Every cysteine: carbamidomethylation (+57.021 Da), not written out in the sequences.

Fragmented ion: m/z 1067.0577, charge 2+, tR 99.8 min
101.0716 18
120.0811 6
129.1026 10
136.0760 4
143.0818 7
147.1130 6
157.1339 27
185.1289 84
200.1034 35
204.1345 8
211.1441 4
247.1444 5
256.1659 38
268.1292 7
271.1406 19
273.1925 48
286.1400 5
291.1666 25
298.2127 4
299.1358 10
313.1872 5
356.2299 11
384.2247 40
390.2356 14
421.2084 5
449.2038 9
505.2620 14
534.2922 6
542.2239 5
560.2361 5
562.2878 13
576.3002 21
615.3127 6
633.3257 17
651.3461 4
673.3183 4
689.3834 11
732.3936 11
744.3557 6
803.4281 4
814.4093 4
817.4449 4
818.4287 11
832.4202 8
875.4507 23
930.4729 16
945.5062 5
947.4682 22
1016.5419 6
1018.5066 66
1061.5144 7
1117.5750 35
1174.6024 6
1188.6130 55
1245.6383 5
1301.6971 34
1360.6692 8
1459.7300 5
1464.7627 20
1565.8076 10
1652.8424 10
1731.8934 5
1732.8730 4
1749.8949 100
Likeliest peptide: LAAQPSTYLAVAEELADVSGK (0.99)
Theoretical neutral mass: 2132.1001 Da | Mass error: +0.3 ppm | Protein: Retinol dehydrogenase 13 (RDH13, Q8NBN7)
Marked peaks:
101.0716 18 imm. Q
120.0811 6 none
129.1026 10 y1-H2O
136.0760 4 imm. Y
143.0818 7 AA internal
147.1130 6 y1
157.1339 27 a2
185.1289 84 b2
200.1034 35 AQ internal
204.1345 8 y2
211.1441 4 none
247.1444 5 none
256.1659 38 b3
268.1292 7 PST-H2O internal
271.1406 19 AAQ internal
273.1925 48 none
286.1400 5 PST internal
291.1666 25 y3
298.2127 4 none
299.1358 10 none
313.1872 5 none
356.2299 11 a4
384.2247 40 b4
390.2356 14 y4
421.2084 5 none
449.2038 9 PSTY internal
505.2620 14 y5
534.2922 6 none
542.2239 5 none
560.2361 5 none
562.2878 13 PSTYL internal
576.3002 21 y6
615.3127 6 none
633.3257 17 PSTYLA internal
651.3461 4 y13 2+
673.3183 4 none
689.3834 11 y7
732.3936 11 none
744.3557 6 none
803.4281 4 none
814.4093 4 b8-H2O
817.4449 4 none
818.4287 11 y8
832.4202 8 b8
875.4507 23 y17 2+
930.4729 16 y18-H2O 2+
945.5062 5 b9
947.4682 22 y9
1016.5419 6 b10
1018.5066 66 y10
1061.5144 7 none
1117.5750 35 y11
1174.6024 6 none
1188.6130 55 y12
1245.6383 5 none
1301.6971 34 y13
1360.6692 8 none
1459.7300 5 none
1464.7627 20 y14
1565.8076 10 y15
1652.8424 10 y16
1731.8934 5 y17-H2O
1732.8730 4 y17-NH3
1749.8949 100 y17

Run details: Organism(s): Homo sapiens. Sample conditions: material: kidney tissue; method: LC-MS/MS, Q Exactive HF. Fragmentation used: HCD.